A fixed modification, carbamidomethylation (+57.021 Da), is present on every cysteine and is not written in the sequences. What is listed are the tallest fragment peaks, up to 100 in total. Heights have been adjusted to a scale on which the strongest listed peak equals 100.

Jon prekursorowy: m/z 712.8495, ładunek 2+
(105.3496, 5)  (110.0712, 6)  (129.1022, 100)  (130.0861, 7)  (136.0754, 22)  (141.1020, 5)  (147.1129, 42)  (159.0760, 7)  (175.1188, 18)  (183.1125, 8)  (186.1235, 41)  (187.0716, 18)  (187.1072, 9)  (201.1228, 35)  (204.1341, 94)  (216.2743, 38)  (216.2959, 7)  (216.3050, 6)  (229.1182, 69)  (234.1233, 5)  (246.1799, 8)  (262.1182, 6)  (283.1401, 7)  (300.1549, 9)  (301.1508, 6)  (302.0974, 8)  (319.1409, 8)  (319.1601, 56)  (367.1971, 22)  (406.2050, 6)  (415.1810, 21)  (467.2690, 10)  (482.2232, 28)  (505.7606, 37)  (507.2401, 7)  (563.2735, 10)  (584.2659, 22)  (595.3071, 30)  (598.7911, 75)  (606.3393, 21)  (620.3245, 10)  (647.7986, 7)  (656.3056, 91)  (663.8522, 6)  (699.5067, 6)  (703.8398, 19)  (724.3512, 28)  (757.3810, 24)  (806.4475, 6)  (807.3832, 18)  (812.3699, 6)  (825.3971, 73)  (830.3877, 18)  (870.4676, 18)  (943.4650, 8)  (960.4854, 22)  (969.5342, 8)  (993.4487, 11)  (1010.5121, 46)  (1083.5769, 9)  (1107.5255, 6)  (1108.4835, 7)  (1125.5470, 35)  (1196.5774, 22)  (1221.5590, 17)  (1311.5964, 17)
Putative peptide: LDADGKTELYDGK (confidence 99%)
PTMs: none
Chemical formula: C61H97N15O24
Calculated monoisotopic mass: 1423.6831 Da
Precursor error: +1.0 ppm
Backbone bonds with an ion: 11 of 12
Stretches of unproven order: G5-K6
Explained peaks: 129.1022 (y1-H2O), 204.1341 (y2), 656.3056 (y12++), 598.7911 (y11++), 825.3971 (y7), 229.1182 (b2), 319.1601 (y3), 1010.5121 (y9), 147.1129 (y1), 186.1235 (y2-H2O), 505.7606 (y9++), 1125.5470 (y10), 201.1228 (a2), 595.3071 (y5), 724.3512 (y6), 482.2232 (y4), 1196.5774 (y11), 136.0754 (immonium Y), 415.1810 (b4), 703.8398 (precursor-H2O++), 807.3832 (y7-H2O), 830.3877 (b8), 187.0716 (internal-DA), 1221.5590 (b11), 1311.5964 (y12), 563.2735 (y10++), 187.1072 (y2-NH3), 300.1549 (b3), 943.4650 (b9), 302.0974 (internal-DAD), 647.7986 (y12-NH3++), 130.0861 (y1-NH3), 507.2401 (internal-TELY), 159.0760 (internal-DA-CO), 301.1508 (y3-H2O), 1107.5255 (y10-H2O), 812.3699 (b8-H2O)

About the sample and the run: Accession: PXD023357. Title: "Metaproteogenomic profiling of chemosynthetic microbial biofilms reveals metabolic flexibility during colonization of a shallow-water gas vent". Conditions of this sample: organism: microbial mat metagenome (Epsilon- and Gammaproteobacteria); material: filamentous microbial biofilm; setting: shallow-water marine gas vent, about 3 m depth; extract: total protein, Laemmli buffer and urea, in-gel trypsin digest; method: label-free nanoLC-MS/MS, C18, Q Exactive HF, data-dependent acquisition. Digestion was done with trypsin.